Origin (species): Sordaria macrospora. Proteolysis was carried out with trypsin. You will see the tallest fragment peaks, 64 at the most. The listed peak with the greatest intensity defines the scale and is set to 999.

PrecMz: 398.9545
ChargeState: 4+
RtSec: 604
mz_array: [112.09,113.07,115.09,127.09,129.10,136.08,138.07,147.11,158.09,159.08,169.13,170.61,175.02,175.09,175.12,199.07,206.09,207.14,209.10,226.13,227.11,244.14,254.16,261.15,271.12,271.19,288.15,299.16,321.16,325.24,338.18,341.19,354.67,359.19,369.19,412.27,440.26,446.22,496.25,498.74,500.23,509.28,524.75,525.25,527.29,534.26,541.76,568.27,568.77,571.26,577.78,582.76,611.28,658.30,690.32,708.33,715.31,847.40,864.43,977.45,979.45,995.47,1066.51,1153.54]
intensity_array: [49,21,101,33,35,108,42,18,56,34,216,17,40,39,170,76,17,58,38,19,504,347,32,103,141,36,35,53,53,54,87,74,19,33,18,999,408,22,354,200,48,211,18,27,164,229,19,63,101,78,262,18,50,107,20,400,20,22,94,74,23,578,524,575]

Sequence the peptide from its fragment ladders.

The 4+ precursor ion, m/z 398.9545, has neutral mass 1591.789 Da.

y series from the C-terminal end, starting value H2O + H+ (19.018):
y1 175.12: +156.10 = R
y2 338.18: +163.06 = Y
y4 496.25: +158.07 = a gap, perhaps A + S, or G + T
y5 611.28: +115.03 = D
y6 708.33: +97.05 = P
y7 864.43: +156.10 = R
y8 995.47: +131.04 = M
y9 1066.51: +71.04 = A
y10 1153.54: +87.03 = S
The whole peptide (MH+) lies 439.26 above the last y ion, matching unidentified residues

b-ion series, N-terminus onward, starting at 1.007 (a proton):
b2 244.14: +243.13 = a gap, perhaps D + K, or R + S
b3 341.19: +97.05 = P
b4 440.26: +99.07 = V
b5 527.29: +87.03 = S

Combined: {243.13}PVSAMRPD{158.07}YR. These steps give only the mass of each gap.

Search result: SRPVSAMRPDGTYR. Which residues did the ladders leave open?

243.13 = SR (calculated 243.133)
158.07 = GT (calculated 158.069)
Total: 1591.789 Da calculated, 1591.789 Da from the precursor.

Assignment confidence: 0.99
Identified fragments: immonium R-NH3 at 112.09 | immonium Y at 136.08 | y1-NH3+ at 158.09 | SA internal at 159.08 | y1+ at 175.12 | b2-H2O+ at 226.13 | b2-NH3+ at 227.11 | b2+ at 244.14 | RP internal at 254.16 | MR internal at 288.15 | y2-NH3+ at 321.16 | y2+ at 338.18 | b3+ at 341.19 | y6++ at 354.67 | AMR internal at 359.19 | a4+ at 412.27 | b4+ at 440.26 | SAMR internal at 446.22 | y4+ at 496.25 | MRPD internal at 500.23 | b5-H2O+ at 509.28 | y9-H2O++ at 524.75 | y9-NH3++ at 525.25 | b5+ at 527.29 | y10-H2O++ at 568.27 | y5+ at 611.28 | y6-H2O+ at 690.32 | y6+ at 708.33 | y7+ at 864.43 | y8-H2O+ at 977.45 | y8+ at 995.47 | y9+ at 1066.51 | y10+ at 1153.54